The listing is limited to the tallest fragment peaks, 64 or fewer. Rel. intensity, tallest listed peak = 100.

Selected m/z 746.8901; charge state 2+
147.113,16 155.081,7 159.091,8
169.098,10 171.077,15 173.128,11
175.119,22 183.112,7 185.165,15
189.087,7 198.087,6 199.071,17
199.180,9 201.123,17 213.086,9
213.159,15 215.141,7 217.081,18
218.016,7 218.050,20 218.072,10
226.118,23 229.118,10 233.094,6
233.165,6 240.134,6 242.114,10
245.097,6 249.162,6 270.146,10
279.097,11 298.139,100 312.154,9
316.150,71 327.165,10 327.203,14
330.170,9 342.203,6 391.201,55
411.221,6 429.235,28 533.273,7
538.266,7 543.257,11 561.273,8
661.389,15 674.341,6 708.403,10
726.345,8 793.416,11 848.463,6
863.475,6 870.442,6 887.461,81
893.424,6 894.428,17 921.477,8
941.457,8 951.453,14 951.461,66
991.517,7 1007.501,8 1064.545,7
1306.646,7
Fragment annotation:
y1	147.11
int. TV-28	173.13
int. TV-18	183.11
int. VL-28	185.17
a2	189.09
b2-18	199.07
int. TV	201.12
int. VL	213.16
b2	217.08
int. PQ	226.12
int. PM[+15.9949]	245.10
b3-18	298.14
b3	316.15
int. PQT	327.17
y3-64	327.20
y3	391.20
b4-18	411.22
b4	429.24
y4	538.27
y6	726.35
y8-64	887.46
y8	951.46
y9	1064.55
ID: DTVLLPQTSFPM[+15.9949]K
Certainty: secure, 99%
Monoisotopic mass: 1491.7643 Da
Mass error: +0.9 ppm
Explained intensity: 61%
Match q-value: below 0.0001
Taxon: Homo sapiens
Neutral mass: 1491.766 Da
Order taken from the database: D1-T2, P6-Q7, T8-S9, P11-M12

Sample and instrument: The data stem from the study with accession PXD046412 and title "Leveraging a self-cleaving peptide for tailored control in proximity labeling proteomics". organism=Homo sapiens. Sample conditions: material: cells; extract: streptavidin pull-down of biotinylated proteins. The enzyme used for digestion was trypsin. Instrument: Q Exactive HF. Charge deconvolution was applied to those fragments whose charge was readable.